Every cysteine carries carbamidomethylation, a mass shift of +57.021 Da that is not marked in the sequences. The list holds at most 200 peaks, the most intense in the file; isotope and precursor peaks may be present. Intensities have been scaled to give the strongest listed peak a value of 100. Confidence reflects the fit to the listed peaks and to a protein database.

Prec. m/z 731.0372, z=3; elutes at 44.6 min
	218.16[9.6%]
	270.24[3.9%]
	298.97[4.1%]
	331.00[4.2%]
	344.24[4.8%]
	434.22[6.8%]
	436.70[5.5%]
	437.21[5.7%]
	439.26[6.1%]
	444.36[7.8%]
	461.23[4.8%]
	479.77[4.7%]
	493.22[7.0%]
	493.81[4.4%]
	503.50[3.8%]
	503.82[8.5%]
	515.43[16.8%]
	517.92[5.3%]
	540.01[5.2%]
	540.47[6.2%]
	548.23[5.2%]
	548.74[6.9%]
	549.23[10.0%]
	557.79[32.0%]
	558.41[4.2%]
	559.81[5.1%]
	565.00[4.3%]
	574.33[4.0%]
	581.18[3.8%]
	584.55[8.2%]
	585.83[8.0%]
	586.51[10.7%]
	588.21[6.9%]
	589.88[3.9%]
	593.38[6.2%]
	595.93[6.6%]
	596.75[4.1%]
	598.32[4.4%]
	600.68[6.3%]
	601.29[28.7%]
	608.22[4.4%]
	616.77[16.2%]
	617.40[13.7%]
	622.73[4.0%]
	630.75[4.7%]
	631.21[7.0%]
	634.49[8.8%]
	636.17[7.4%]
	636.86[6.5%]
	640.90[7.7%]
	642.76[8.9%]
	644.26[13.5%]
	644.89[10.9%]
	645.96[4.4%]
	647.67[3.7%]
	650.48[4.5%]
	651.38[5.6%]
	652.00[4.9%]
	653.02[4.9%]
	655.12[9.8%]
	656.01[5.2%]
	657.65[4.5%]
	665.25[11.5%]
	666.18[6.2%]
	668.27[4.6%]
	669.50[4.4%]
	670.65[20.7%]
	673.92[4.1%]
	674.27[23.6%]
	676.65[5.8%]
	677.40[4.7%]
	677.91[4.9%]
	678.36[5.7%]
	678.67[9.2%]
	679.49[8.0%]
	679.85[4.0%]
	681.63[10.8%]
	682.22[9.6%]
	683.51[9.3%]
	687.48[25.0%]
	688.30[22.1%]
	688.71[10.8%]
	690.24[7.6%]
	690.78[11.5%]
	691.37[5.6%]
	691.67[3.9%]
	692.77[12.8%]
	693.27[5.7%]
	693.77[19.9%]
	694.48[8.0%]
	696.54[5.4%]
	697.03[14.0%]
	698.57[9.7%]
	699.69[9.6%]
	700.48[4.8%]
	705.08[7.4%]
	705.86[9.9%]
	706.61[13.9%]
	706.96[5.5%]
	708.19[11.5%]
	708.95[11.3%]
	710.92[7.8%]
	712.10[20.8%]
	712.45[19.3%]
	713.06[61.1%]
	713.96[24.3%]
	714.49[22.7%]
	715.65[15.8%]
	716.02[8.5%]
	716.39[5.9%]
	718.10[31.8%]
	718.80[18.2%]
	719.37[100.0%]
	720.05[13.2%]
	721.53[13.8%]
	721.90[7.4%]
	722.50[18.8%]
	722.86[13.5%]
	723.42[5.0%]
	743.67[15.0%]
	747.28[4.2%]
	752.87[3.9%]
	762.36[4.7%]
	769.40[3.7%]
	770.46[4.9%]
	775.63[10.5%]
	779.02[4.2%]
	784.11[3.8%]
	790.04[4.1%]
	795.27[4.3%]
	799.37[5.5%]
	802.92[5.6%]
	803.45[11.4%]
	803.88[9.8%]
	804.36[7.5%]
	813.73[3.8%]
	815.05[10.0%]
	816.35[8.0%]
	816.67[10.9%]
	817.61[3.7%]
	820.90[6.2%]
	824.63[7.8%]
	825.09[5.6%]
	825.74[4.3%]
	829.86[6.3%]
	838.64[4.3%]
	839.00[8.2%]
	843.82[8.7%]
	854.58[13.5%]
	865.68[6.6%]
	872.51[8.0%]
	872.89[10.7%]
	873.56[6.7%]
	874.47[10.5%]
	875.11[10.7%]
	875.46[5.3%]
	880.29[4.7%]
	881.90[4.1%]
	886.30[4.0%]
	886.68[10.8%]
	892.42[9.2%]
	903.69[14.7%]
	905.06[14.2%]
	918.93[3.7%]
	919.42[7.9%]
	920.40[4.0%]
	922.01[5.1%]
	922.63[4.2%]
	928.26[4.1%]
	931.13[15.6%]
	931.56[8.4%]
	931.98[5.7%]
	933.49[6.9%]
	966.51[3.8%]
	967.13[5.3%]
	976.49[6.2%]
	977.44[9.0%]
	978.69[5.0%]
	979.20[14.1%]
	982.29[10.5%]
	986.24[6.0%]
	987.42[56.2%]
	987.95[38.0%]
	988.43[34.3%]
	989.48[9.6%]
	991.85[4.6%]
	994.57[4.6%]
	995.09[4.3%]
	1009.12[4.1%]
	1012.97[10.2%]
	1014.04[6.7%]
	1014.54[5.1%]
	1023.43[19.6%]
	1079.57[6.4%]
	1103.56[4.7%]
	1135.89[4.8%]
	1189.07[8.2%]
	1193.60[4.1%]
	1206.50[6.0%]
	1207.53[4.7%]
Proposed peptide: NRYPPDEIESSSETAALIAK (99%)
Modifications: none
Error: +4.3 ppm
Matched intensity: 15%
Cleavages seen: 12 of 19
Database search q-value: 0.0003
Ions assigned:
mz,ion
218.16,y2
434.22,b3
444.36,y4
515.43,y5
557.79,b9(2+)
586.51,y6
601.29,b10(2+)
644.89,b11(2+)
687.48,y7
803.45,b14(2+)
816.67,y8
817.61,y8 M+1
839.00,b15(2+)
872.51,b7
874.47,b16(2+)
903.69,y9
931.13,b17(2+)
987.42,b18(2+)

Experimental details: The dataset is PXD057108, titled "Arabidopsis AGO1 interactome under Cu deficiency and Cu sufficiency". Organism of origin: Arabidopsis thaliana. Protease for the digest: trypsin. Which instrument and fragmentation? Orbitrap Fusion and CID. Fragment masses are of low resolution, good to about 0.5 m/z.